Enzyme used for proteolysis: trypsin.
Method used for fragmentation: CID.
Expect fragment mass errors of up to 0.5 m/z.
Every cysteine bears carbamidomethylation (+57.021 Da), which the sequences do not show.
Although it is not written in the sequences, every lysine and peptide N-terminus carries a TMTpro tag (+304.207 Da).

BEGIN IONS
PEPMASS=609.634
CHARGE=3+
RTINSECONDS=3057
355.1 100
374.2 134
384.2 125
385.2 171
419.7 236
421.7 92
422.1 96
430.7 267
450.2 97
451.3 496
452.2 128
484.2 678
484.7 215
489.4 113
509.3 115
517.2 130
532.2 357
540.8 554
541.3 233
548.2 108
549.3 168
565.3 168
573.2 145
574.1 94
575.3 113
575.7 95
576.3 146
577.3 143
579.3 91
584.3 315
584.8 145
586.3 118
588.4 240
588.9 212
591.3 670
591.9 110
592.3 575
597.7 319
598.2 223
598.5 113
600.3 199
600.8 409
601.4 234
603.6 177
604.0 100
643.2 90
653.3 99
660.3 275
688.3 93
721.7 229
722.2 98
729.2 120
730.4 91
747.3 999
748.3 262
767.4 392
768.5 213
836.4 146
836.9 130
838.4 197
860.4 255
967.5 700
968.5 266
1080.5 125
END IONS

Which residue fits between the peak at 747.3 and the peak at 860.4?
The gap is 113.1, which matches leucine or isoleucine (L/I), residue mass 113.1.

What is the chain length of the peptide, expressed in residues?
13 residues.

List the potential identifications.
ALYDAELSQM[Oxidation]QTH
Probability correct: 99%

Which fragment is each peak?
y3 = 385.2 | y4 = 532.2 | y5 = 660.3 | y6 = 747.3 | y6++ = 374.2 | y7 = 860.4 | y7++ = 430.7 | y10++ = 588.4 | b2 = 489.4 | b4 = 767.4 | b5 = 838.4 | b6 = 967.5 | b6++ = 484.2 | b7 = 1080.5 | b7++ = 540.8 | b8++ = 584.3 | b12++ = 836.4 | y5-NH3 = 643.2 | parent-H2O+++ = 604.0 | y6 isotope = 748.3 | b4 isotope = 768.5 | b6 isotope = 968.5

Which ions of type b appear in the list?
b2, b4, b5, b6, b7, b8 and b12.

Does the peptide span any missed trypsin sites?
Count: 0.

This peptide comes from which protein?
Keratin, type II cytoskeletal 6A (KRT6A, P02538), residues 300 to 312; it is shared, with other genes numbering 2.